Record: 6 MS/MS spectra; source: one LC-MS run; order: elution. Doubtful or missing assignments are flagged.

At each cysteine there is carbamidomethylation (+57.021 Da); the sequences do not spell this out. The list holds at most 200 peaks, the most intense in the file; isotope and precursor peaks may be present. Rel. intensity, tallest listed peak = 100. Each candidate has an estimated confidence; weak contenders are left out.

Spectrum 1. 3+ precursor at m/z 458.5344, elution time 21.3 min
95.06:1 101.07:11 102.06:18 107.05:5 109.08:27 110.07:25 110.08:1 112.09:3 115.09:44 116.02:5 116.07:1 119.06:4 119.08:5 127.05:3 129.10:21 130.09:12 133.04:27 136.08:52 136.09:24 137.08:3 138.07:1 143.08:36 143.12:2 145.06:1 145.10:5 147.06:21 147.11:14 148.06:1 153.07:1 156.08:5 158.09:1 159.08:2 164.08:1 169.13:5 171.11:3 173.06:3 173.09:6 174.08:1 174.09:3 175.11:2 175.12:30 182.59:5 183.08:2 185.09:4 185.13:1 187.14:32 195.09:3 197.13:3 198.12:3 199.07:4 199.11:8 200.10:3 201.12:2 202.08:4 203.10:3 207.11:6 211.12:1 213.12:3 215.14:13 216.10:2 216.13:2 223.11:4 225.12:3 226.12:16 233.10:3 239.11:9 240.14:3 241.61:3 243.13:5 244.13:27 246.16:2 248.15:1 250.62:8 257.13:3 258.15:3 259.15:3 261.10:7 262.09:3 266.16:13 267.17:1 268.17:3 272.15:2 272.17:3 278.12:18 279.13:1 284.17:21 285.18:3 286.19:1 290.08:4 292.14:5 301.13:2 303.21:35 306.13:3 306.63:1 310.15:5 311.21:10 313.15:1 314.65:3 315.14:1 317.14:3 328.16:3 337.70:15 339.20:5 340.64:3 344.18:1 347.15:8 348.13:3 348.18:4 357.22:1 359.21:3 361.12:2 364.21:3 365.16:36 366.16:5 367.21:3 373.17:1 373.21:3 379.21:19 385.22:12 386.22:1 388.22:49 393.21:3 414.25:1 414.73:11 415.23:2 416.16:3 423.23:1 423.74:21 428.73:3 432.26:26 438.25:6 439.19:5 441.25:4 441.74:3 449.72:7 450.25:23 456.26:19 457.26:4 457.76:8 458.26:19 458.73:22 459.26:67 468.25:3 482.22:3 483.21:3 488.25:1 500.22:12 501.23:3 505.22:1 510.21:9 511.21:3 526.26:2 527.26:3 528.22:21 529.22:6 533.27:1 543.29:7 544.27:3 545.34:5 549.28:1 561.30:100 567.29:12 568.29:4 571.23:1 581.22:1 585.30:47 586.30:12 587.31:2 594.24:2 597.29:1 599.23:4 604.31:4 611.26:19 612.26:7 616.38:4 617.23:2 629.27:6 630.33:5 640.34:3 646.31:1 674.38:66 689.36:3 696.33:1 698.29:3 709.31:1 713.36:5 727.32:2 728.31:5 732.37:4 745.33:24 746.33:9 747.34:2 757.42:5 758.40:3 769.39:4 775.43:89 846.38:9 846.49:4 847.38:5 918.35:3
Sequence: (+26)-HNSYTCEATHK
Estimated confidence: 0.85
Peaks accounted for: 102.06 is imm E | 110.07 is imm H | 129.10 is y1-H2O | 130.09 is y1-NH3 | 133.04 is imm C(cam) | 136.08 is imm Y | 136.09 is a1 | 137.08 is imm Y 13C | 147.11 is y1 | 164.08 is b1 | 174.08 is b3-H2O++ | 261.10 is b2-NH3 | 266.16 is y2-H2O | 267.17 is y2-H2O 13C | 278.12 is b2 | 279.13 is b2 13C | 284.17 is y2 | 285.18 is y2 13C | 306.13 is b5-H2O++ | 310.15 is internal ATH | 315.14 is b5++ | 347.15 is b3-H2O | 348.13 is b3-NH3 | 361.12 is internal CEA | 365.16 is b3 | 366.16 is y9+++ | 367.21 is y3-H2O | 373.17 is y6++ | 385.22 is y3 | 386.22 is y3 13C | 438.25 is y4-H2O | 439.19 is internal EATH | 456.26 is y4 | 457.26 is y4 13C | 500.22 is a4 | 501.23 is a4 13C | 505.22 is y8++ | 510.21 is b4-H2O | 528.22 is b4 | 529.22 is b4 13C | 567.29 is y5-H2O | 568.29 is y5-H2O 13C | 585.30 is y5 | 586.30 is y5 13C | 587.31 is y5 13C2 | 611.26 is b5-H2O | 612.26 is b5-H2O 13C | 629.27 is b5 | 727.32 is y6-H2O | 745.33 is y6 | 746.33 is y6 13C | 747.34 is y6 13C2 | 846.38 is y7 | 847.38 is y7 13C | 918.35 is b7

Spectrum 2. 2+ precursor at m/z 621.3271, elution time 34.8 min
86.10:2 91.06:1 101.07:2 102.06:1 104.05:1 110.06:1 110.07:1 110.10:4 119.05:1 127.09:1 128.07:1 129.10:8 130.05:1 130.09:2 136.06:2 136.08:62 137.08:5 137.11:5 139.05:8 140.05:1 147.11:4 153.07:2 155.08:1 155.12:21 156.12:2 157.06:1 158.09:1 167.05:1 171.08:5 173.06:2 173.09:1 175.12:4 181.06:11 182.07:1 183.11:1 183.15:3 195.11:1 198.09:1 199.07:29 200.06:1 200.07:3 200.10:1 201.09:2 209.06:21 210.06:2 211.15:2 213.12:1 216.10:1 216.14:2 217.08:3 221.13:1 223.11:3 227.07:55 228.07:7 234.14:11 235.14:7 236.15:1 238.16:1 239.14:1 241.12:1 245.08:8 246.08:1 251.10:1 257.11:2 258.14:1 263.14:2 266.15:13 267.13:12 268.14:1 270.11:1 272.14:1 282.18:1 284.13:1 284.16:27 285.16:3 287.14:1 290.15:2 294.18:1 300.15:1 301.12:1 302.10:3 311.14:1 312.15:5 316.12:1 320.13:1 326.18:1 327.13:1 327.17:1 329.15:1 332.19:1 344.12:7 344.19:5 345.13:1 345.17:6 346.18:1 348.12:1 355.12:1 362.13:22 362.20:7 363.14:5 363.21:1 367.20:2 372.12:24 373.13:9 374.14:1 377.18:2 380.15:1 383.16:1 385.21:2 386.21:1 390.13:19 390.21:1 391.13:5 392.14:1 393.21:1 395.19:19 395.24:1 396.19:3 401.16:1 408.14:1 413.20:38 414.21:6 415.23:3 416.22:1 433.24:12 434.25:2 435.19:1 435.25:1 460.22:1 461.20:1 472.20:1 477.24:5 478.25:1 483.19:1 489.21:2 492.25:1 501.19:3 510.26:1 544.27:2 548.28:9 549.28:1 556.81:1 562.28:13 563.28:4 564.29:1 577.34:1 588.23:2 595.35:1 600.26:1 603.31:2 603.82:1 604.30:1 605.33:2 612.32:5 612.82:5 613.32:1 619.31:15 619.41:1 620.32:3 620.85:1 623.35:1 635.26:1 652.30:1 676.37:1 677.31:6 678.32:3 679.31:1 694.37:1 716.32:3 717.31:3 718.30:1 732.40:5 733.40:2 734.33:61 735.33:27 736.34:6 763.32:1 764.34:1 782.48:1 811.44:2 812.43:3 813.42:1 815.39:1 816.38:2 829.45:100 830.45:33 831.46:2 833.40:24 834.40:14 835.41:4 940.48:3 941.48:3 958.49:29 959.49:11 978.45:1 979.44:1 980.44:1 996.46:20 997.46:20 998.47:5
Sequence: (+26)-EKEPIAASTNR
Estimated confidence: 0.55
Peaks accounted for: 86.10 is imm L/I | 102.06 is imm E | 128.07 is a1 | 158.09 is y1-NH3 | 175.12 is y1 | 266.15 is b2-H2O | 267.13 is b2-NH3 | 268.14 is b2-NH3 13C | 272.14 is y2-NH3 | 282.18 is internal PIA | 284.16 is b2 | 285.16 is b2 13C | 385.21 is a3 | 390.21 is y3 | 395.19 is b3-H2O | 413.20 is b3 | 414.21 is b3 13C | 415.23 is y8++ | 460.22 is y4-NH3 | 477.24 is y4 | 478.25 is y4 13C | 492.25 is b4-H2O | 510.26 is b4 | 548.28 is y5 | 549.28 is y5 13C | 605.33 is b5-H2O | 612.32 is prec-H2O++ | 612.82 is prec-H2O++ 13C | 613.32 is prec-H2O++ 13C2 | 619.31 is y6 | 620.32 is y6 13C | 676.37 is b6-H2O | 694.37 is b6 | 732.40 is y7 | 733.40 is y7 13C | 811.44 is y8-H2O | 812.43 is y8-NH3 | 813.42 is y8-NH3 13C | 829.45 is y8 | 830.45 is y8 13C | 831.46 is y8 13C2 | 940.48 is y9-H2O | 941.48 is y9-H2O 13C | 958.49 is y9 | 959.49 is y9 13C

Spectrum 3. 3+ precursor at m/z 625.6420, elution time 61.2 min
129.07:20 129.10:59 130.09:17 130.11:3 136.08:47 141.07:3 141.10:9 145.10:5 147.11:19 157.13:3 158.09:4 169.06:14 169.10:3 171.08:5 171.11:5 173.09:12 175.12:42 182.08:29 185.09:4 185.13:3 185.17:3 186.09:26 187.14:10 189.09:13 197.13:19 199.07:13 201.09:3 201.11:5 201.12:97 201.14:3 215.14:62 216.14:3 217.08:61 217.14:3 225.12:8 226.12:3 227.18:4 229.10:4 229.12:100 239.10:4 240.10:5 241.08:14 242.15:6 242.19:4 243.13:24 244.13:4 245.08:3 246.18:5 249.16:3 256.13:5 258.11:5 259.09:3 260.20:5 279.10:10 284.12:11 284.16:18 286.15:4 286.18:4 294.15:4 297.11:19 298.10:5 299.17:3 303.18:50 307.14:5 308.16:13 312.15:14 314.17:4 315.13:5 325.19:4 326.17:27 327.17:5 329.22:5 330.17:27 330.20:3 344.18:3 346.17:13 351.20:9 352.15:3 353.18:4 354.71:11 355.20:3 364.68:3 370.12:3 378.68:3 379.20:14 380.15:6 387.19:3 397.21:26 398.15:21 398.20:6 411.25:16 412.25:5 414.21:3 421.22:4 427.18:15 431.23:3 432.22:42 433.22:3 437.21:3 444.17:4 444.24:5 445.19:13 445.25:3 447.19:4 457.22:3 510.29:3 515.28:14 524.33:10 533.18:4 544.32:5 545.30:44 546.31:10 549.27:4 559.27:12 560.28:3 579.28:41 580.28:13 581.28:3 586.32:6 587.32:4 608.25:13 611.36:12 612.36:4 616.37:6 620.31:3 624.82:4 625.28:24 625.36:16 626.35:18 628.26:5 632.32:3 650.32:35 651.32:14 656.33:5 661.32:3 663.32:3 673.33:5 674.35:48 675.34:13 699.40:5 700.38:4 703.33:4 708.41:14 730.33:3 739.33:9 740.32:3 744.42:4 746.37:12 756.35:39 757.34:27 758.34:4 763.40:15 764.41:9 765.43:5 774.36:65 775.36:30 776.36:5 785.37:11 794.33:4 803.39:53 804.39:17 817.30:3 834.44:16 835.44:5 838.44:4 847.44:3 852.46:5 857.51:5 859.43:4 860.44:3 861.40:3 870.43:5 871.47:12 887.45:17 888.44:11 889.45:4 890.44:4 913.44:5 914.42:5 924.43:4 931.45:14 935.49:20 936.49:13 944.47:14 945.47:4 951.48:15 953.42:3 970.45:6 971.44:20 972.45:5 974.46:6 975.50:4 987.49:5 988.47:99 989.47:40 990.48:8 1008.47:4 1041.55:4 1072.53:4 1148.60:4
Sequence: KLSDDNTIGQEEIQ(deam)QR
Estimated confidence: 0.95
Runners-up: KLSDDNTIGQEEIQQ(deam)R - 0.05
Peaks accounted for for the first candidate: 158.09 is y1-NH3 | 175.12 is y1 | 242.19 is b2 | 286.15 is y2-NH3 | 299.17 is internal IGQ | 303.18 is y2 | 315.13 is internal GQE | 329.22 is b3 | 378.68 is b7-H2O++ | 414.21 is y3-H2O | 432.22 is y3 | 433.22 is y3 13C | 444.17 is internal GQEE | 457.22 is y7-H2O++ | 545.30 is y4 | 546.31 is y4 13C | 559.27 is b5 | 560.28 is b5 13C | 650.32 is y11-NH3++ | 656.33 is y5-H2O | 674.35 is y5 | 746.37 is a7 | 756.35 is b7-H2O | 757.34 is b7-NH3 | 774.36 is b7 | 775.36 is b7 13C | 776.36 is b7 13C2 | 785.37 is y6-H2O | 803.39 is y6 | 804.39 is y6 13C | 887.45 is b8 | 913.44 is y7-H2O | 914.42 is y7-NH3 | 931.45 is y7 | 944.47 is b9 | 945.47 is b9 13C | 970.45 is y8-H2O | 971.44 is y8-NH3 | 972.45 is y8-NH3 13C | 988.47 is y8 | 989.47 is y8 13C | 990.48 is y8 13C2 | 1072.53 is b10

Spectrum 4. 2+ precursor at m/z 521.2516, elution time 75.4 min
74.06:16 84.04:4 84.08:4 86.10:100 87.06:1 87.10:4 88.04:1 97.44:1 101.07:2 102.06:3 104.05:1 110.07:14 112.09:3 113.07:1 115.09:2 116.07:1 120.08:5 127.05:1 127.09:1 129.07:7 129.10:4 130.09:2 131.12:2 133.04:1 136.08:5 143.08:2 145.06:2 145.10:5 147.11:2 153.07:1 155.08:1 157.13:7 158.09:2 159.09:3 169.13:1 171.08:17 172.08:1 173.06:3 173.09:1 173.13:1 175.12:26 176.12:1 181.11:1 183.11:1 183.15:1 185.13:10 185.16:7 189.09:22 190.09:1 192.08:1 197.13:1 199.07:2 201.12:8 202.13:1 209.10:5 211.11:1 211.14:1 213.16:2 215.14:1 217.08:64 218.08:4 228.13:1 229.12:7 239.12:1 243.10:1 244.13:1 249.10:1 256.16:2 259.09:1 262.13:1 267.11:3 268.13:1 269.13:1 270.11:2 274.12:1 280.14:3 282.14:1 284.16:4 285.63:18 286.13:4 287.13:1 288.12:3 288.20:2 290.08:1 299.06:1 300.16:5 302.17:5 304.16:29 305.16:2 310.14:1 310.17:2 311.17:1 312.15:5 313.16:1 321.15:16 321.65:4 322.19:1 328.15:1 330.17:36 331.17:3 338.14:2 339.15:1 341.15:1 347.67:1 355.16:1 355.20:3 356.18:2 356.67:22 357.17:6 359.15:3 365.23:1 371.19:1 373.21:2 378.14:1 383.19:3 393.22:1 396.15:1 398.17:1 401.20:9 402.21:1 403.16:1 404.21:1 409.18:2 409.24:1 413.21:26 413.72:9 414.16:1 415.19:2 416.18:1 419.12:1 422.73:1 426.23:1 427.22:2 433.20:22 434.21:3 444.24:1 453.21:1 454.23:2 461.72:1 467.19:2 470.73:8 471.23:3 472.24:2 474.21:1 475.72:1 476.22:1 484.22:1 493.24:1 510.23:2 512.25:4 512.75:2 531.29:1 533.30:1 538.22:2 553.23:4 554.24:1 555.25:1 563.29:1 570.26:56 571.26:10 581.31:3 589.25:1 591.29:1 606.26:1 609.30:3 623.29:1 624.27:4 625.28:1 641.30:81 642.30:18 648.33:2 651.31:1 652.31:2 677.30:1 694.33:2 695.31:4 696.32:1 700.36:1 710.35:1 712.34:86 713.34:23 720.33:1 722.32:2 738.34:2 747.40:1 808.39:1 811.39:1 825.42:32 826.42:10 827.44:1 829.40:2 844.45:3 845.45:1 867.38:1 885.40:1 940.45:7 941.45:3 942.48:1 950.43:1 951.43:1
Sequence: TDLAAHEER
Estimated confidence: 0.99
Peaks accounted for: 74.06 is a1 | 84.04 is imm E-H2O | 86.10 is imm L/I | 87.10 is imm L/I 13C | 88.04 is imm D | 102.06 is imm E | 110.07 is imm H | 112.09 is imm R-NH3 | 115.09 is internal AA-CO | 143.08 is internal AA | 157.13 is internal LA-CO | 158.09 is y1-NH3 | 175.12 is y1 | 176.12 is y1 13C | 181.11 is internal AH-CO | 185.13 is internal LA | 189.09 is a2 | 190.09 is a2 13C | 199.07 is b2-H2O | 201.12 is internal DL-CO | 202.13 is internal DL-CO 13C | 209.10 is internal AH | 217.08 is b2 | 218.08 is b2 13C | 229.12 is internal DL | 239.12 is internal HE-CO | 249.10 is internal HE-H2O | 256.16 is internal LAA | 259.09 is internal EE | 267.11 is internal HE | 280.14 is internal AAH | 285.63 is y4++ | 286.13 is y4++ 13C | 300.16 is internal DLA | 302.17 is a3 | 304.16 is y2 | 305.16 is y2 13C | 312.15 is b3-H2O | 313.16 is b3-H2O 13C | 321.15 is y5++ | 321.65 is y5++ 13C | 330.17 is b3 | 331.17 is b3 13C | 338.14 is internal AHE | 347.67 is y6-H2O++ | 356.67 is y6++ | 357.17 is y6++ 13C | 371.19 is internal DLAA | 373.21 is a4 | 378.14 is internal HEE-H2O | 383.19 is b4-H2O | 393.22 is internal LAAH | 396.15 is internal HEE | 401.20 is b4 | 402.21 is b4 13C | 404.21 is y7-H2O++ | 409.18 is internal AAHE | 413.21 is y7++ | 413.72 is y7++ 13C | 415.19 is y3-H2O | 416.18 is y3-NH3 | 433.20 is y3 | 434.21 is y3 13C | 454.23 is b5-H2O | 461.72 is y8-H2O++ | 467.19 is internal AHEE | 470.73 is y8++ | 471.23 is y8++ 13C | 512.25 is prec-H2O++ | 512.75 is prec-H2O++ 13C | 553.23 is y4-NH3 | 554.24 is y4-NH3 13C | 555.25 is y4-NH3 13C2 | 570.26 is y4 | 571.26 is y4 13C | 581.31 is a6 | 591.29 is b6-H2O | 609.30 is b6 | 623.29 is y5-H2O | 624.27 is y5-NH3 | 625.28 is y5-NH3 13C | 641.30 is y5 | 642.30 is y5 13C | 695.31 is y6-NH3 | 696.32 is y6-NH3 13C | 710.35 is a7 | 712.34 is y6 | 713.34 is y6 13C | 720.33 is b7-H2O | 738.34 is b7 | 808.39 is y7-NH3 | 825.42 is y7 | 826.42 is y7 13C | 867.38 is b8 | 940.45 is y8 | 941.45 is y8 13C

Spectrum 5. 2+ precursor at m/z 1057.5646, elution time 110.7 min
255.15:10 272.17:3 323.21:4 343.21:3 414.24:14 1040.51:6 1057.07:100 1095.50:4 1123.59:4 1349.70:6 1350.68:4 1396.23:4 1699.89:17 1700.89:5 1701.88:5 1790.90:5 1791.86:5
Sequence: VASRPGPVPEAAQSFLYAPR isolated at M+1
Estimated confidence: 0.90
Peaks accounted for: 255.15 is y2-NH3 | 272.17 is y2 | 343.21 is y3 | 414.24 is b4 | 1057.07 is prec++ | 1123.59 is y10 | 1349.70 is y12 | 1699.89 is y16 | 1700.89 is y16 13C | 1701.88 is y16 13C2

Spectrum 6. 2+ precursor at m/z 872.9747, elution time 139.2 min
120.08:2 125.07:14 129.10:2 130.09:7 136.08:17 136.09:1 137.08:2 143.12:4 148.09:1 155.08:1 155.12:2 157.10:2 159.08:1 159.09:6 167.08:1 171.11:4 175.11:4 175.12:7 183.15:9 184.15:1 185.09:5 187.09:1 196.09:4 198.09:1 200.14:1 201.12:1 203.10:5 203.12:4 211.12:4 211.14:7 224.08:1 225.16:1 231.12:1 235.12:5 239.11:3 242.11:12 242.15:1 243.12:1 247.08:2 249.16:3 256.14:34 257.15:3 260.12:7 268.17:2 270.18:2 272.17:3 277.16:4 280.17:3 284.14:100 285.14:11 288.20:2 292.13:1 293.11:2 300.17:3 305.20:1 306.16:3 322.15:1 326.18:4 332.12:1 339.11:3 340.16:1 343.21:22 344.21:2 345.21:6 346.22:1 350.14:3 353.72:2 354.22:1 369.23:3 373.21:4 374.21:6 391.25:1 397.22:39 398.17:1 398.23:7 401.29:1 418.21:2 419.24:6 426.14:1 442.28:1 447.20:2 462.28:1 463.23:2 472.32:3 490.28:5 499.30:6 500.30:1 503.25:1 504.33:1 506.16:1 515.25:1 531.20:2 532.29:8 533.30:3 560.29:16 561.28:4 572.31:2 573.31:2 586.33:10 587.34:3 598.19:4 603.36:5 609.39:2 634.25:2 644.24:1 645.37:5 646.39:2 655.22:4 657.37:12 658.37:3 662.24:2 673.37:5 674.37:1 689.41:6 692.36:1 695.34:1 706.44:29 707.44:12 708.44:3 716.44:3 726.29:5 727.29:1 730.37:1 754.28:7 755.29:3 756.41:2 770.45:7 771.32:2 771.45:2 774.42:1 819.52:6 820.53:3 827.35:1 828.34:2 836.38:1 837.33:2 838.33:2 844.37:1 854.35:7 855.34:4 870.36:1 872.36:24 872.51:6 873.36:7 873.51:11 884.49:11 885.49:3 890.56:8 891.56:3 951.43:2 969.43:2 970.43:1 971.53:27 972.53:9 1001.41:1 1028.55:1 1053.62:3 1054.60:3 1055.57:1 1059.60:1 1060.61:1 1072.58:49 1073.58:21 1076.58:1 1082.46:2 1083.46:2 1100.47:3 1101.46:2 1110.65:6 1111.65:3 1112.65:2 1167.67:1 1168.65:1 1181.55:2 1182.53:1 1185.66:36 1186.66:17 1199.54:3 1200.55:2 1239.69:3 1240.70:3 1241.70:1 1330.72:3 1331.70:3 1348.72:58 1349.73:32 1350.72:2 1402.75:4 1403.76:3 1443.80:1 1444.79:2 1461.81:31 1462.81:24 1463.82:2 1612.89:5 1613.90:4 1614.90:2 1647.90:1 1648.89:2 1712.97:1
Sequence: PWIYLTSNLASGVPAR
Estimated confidence: 0.99
Peaks accounted for: 129.10 is internal GV-CO | 136.08 is imm Y | 137.08 is imm Y 13C | 157.10 is internal GV | 159.08 is internal AS | 159.09 is imm W | 175.12 is y1 | 249.16 is internal IY-CO | 256.14 is a2 | 257.15 is a2 13C | 268.17 is internal VPA | 272.17 is internal WI-CO | 277.16 is internal IY | 284.14 is b2 | 285.14 is b2 13C | 300.17 is internal WI | 326.18 is y3-NH3 | 343.21 is y3 | 344.21 is y3 13C | 369.23 is a3 | 397.22 is b3 | 398.23 is b3 13C | 442.28 is y4 | 463.23 is internal WIY | 499.30 is y5 | 500.30 is y5 13C | 560.29 is b4 | 561.28 is b4 13C | 586.33 is y6 | 657.37 is y7 | 658.37 is y7 13C | 673.37 is b5 | 674.37 is b5 13C | 756.41 is b6-H2O | 770.45 is y8 | 771.45 is y8 13C | 774.42 is b6 | 884.49 is y9 | 885.49 is y9 13C | 971.53 is y10 | 972.53 is y10 13C | 1072.58 is y11 | 1073.58 is y11 13C | 1185.66 is y12 | 1186.66 is y12 13C | 1330.72 is y13-H2O | 1331.70 is y13-NH3 | 1348.72 is y13 | 1349.73 is y13 13C | 1350.72 is y13 13C2 | 1402.75 is b13 | 1403.76 is b13 13C | 1443.80 is y14-H2O | 1444.79 is y14-NH3 | 1461.81 is y14 | 1462.81 is y14 13C | 1463.82 is y14 13C2 | 1647.90 is y15

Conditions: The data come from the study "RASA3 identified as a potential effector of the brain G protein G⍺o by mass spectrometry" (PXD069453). The sample was sourced from Mus musculus. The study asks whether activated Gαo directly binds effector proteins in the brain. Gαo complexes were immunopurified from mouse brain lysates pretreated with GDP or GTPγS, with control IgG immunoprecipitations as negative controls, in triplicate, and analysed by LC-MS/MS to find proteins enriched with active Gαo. Conditions of this sample: material: whole brain lysate immunoprecipitate; treatment: control IgG IP; extract: gel plug in-gel tryptic digest. The sample was digested using trypsin. Instrument: Q Exactive Plus.